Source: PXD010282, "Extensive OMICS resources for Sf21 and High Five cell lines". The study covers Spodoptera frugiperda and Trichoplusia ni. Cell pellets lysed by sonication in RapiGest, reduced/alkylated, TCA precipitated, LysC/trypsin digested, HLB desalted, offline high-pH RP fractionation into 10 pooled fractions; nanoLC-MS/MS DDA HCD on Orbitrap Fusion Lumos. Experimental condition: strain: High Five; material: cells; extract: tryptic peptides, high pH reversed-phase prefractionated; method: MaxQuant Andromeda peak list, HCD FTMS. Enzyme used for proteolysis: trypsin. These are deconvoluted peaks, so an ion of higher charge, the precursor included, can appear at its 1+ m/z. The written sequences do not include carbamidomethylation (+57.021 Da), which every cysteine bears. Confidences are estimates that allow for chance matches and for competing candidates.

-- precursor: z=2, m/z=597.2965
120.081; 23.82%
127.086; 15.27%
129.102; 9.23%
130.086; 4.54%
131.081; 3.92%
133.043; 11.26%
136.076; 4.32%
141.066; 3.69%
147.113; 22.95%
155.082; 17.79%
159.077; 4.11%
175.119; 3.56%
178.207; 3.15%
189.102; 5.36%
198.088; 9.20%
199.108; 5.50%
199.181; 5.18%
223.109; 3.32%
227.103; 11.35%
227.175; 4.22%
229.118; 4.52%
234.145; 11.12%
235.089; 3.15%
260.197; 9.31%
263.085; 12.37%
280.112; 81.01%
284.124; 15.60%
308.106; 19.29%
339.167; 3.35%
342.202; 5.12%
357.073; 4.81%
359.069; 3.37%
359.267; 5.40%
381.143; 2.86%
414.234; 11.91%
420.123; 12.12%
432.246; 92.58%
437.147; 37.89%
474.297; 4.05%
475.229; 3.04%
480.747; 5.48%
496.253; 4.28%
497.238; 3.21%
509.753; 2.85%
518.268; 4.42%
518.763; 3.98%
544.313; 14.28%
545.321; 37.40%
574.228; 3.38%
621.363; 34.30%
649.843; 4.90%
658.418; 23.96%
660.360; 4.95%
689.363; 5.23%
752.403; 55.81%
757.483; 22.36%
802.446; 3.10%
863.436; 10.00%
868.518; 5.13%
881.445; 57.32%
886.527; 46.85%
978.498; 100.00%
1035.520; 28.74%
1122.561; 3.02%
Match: ASGPEMFDVIK (firm, 99%)
Chemical formula: C53H84N12O17S
Calculated monoisotopic mass: 1192.5798 Da
Share of listed intensity explained: 42%
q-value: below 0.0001
Protein match: Sepiapterin reductase (LOC113497302, A0A7E5VW86)
Organism: Trichoplusia ni
Measured neutral mass: 1192.578 Da
Fragment matches: 120.081 (F immonium), 129.102 (y1-18), 130.086 (y1-17), 131.081 (a2), 141.066 (b2-18), 147.113 (y1), 159.077 (b2), 198.088 (b3-18), 260.197 (y2), 284.124 (int(GPE)), 359.267 (y3), 474.297 (y4), 480.747 (y8-18(2+)), 509.753 (y9-17(2+)), 518.268 (y9(2+)), 621.363 (y5), 752.403 (y6), 863.436 (y7-18), 881.445 (y7), 978.498 (y8), 1035.520 (y9), 1122.561 (y10)